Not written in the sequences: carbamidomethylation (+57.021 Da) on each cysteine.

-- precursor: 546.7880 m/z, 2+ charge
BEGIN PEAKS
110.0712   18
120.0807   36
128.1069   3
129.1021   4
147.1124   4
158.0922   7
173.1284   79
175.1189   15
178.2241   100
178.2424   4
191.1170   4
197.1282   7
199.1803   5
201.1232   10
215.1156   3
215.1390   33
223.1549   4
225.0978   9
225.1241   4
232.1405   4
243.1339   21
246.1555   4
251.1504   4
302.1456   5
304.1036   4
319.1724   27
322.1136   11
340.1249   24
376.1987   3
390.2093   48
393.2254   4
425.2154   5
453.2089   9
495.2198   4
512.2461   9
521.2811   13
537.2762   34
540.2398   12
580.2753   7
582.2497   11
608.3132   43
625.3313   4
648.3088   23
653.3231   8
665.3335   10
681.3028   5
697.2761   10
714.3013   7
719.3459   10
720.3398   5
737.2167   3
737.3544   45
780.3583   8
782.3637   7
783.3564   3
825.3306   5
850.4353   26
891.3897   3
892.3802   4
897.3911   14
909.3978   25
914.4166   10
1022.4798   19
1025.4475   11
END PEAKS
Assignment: ELIESGAFAR [confident]
Molecular formula: C48H77N13O16
Error: +0.3 ppm
Bonds covered: 7 of 9
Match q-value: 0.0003
Precursor neutral mass: 1091.561 Da
Order taken from the database: E1-L2, G6-A7
Annotated peaks: 175.1189 = y(1), 246.1555 = y(2), 393.2254 = y(3), 521.2811 = y(5), 608.3132 = y(6), 737.3544 = y(7), 850.4353 = y(8), 243.1339 = b(2), 158.0922 = y(1)-NH3, 376.1987 = y(3)-NH3, 719.3459 = y(7)-H2O, 225.1241 = b(2)-H2O, 215.1390 = a(2), 120.0807 = immonium F

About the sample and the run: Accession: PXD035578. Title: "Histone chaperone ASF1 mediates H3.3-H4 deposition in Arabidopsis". Organism(s): Arabidopsis thaliana. Recorded for this sample: strain: Col-0; method: IP-MS, 140 min gradient, Orbitrap. Protease: trypsin. Fragment ions were generated by HCD.